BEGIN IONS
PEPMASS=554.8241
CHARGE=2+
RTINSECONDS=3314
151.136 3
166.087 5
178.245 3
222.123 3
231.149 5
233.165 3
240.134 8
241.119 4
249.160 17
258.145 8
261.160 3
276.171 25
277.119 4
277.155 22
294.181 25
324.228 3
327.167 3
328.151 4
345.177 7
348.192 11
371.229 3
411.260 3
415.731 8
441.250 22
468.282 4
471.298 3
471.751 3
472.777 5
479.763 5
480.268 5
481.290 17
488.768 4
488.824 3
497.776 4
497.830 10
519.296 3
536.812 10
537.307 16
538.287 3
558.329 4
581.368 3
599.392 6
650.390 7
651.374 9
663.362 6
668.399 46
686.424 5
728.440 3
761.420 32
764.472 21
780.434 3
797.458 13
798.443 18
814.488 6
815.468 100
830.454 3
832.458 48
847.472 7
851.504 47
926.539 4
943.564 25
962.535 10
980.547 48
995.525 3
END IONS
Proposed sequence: KESPLLFKF 0.90
Mods: none
Calculated mass: 1107.6328 Da
Error: +0.7 ppm
Explained intensity: 67%
Order not fixed by the main ion series: P4-L6
Fragment ions: y1 at 166.087 | LF-CO internal at 233.165 | b2-H2O at 240.134 | b2-NH3 at 241.119 | b2 at 258.145 | LF internal at 261.160 | y2-H2O at 276.171 | y2-NH3 at 277.155 | y2 at 294.181 | PLL internal at 324.228 | b3-H2O at 327.167 | b3-NH3 at 328.151 | b3 at 345.177 | SPLL internal at 411.260 | y3 at 441.250 | PLLF internal at 471.298 | b5-H2O at 537.307 | b5-NH3 at 538.287 | PLLFK internal at 599.392 | b6-H2O at 650.390 | b6-NH3 at 651.374 | b6 at 668.399 | y6 at 764.472 | b7-H2O at 797.458 | b7-NH3 at 798.443 | b7 at 815.468 | y7 at 851.504 | b8-NH3 at 926.539 | b8 at 943.564 | y8-H2O at 962.535 | y8 at 980.547

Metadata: Sample: Homo sapiens. Recorded for this sample: material: CD34-enriched hematopoietic progenitor cells from mobilized blood; clinical group: benign (no hematological malignancy); extract: HLA class I peptides (W6/32 immunoaffinity); method: nano-LC-MS/MS, Orbitrap Fusion Lumos, CID, positive. Digestion protocol: none (no protease). Peptides were fragmented with CID.